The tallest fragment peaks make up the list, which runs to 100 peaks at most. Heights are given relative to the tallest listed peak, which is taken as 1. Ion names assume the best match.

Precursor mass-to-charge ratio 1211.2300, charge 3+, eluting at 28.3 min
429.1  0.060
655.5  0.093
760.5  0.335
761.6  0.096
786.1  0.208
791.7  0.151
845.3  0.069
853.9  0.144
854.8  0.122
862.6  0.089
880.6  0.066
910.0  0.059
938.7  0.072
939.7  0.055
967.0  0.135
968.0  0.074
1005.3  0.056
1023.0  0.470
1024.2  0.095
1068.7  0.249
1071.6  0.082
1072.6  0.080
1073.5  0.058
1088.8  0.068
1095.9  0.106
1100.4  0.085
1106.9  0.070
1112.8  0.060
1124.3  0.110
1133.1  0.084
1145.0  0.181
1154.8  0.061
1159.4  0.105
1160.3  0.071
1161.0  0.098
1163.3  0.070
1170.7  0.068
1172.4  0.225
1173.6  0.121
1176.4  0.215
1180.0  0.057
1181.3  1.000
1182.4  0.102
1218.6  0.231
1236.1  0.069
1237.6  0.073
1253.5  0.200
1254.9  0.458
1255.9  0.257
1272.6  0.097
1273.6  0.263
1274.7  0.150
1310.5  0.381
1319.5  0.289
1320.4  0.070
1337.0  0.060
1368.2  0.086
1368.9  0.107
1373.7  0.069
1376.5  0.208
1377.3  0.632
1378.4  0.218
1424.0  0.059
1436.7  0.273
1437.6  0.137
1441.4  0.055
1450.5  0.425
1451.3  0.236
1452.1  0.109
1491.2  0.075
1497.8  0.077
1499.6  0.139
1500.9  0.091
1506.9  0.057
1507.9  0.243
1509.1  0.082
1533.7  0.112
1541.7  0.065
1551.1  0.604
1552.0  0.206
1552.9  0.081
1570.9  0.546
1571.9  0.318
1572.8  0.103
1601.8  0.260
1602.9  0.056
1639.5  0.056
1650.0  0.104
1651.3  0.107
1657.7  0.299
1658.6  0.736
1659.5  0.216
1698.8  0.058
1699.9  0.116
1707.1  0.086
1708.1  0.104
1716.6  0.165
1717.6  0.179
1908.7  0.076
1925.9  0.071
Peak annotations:
- 760.5: y6
- 761.6: y6 M+1
- 786.1: y14++
- 853.9: y15++
- 967.0: y17++
- 1023.0: b18-H2O++ or b18-NH3++
- 1071.6: y9
- 1124.3: b10 or y20-NH3++
- 1145.0: y30+++
- 1172.4: y21-H2O++ or y10
- 1180.0: b21++
- 1181.3: y21++
- 1253.5: b11-H2O
- 1254.9: y22++
- 1273.6: y11
- 1274.7: y11 M+1
- 1310.5: y23-H2O++
- 1319.5: y23++
- 1376.5: y24++
- 1436.7: b26++
- 1441.4: y25-H2O++
- 1450.5: y25++
- 1497.8: b13
- 1551.1: y27++
- 1570.9: y14
- 1571.9: y14 M+1
- 1657.7: b30++
- 1658.6: y29++
- 1699.9: b15
- 1716.6: y30++
- 1925.9: b17
First choice: SIDDTSNFDEFPESDILK(+8)PTVTTSSHPETDYK(+8) (prob. 99%)
Formula: C145[13C]12H235N33[15N]4O61
Monoisotopic mass: 3630.6708 Da
Share of listed intensity explained: 52%
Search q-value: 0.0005
Source protein: Serine/threonine-protein kinase 38 (Stk38, Q91VJ4)
Neutral mass: 3630.668 Da

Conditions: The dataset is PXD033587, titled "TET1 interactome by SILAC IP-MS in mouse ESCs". Source organism: Mus musculus. The sample: material: embryonic stem cells; silac mix: empty vector IP (light) vs Tet1 FLAG IP (heavy). Proteins were subjected to digestion with trypsin. Recorded with CID fragmentation (instrument: LTQ Orbitrap Velos). Fragment tolerance: 0.5 m/z.